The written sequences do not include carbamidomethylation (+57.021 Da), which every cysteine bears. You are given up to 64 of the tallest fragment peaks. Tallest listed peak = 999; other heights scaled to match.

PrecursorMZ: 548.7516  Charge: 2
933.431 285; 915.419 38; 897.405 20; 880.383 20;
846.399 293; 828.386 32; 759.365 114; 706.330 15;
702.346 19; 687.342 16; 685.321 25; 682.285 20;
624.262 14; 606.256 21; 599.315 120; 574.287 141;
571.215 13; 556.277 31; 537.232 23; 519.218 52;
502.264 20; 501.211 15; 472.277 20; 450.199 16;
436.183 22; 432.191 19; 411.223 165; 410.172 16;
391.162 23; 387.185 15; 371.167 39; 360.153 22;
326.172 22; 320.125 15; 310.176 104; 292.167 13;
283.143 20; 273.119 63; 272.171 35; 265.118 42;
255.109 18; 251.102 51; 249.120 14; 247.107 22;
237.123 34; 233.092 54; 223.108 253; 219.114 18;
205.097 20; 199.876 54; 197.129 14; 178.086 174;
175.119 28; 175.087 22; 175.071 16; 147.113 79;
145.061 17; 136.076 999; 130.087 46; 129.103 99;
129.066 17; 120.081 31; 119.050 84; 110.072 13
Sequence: YSSGQYTYK
Match confidence: 99%
Alternatives: -
Mass error: +1.2 ppm
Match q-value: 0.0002
Protein: Phosphatidylinositol transfer protein alpha isoform (552183, A0A7M7RA53)
Protein's organism: Apis mellifera
Stretches of unproven order: none
Marked peaks: 136.076 [Y immonium], 846.399 [y7], 933.431 [y8], 223.108 [a2], 411.223 [y3], 574.287 [y4], 759.365 [y6], 310.176 [y2], 129.103 [y1-H2O], 147.113 [y1], 273.119 [internal-SGQ], 233.092 [b2-H2O], 251.102 [b2], 130.087 [y1-NH3], 265.118 [internal-YT], 915.419 [y8-H2O], 237.123 [internal-YT-CO], 828.386 [y7-H2O], 556.277 [y4-H2O], 685.321 [y5-NH3], 360.153 [internal-SSGQ], 436.183 [internal-SGQY], 247.107 [internal-YT-H2O], 702.346 [y5], 255.109 [internal-SGQ-H2O], 145.061 [internal-SG], 175.071 [internal-SS], 450.199 [internal-GQYT], 320.125 [b3-H2O], 292.167 [y2-H2O]

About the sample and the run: The origin of the sample is Apis mellifera. The protease used was trypsin. Mass spectrometer used: Q Exactive.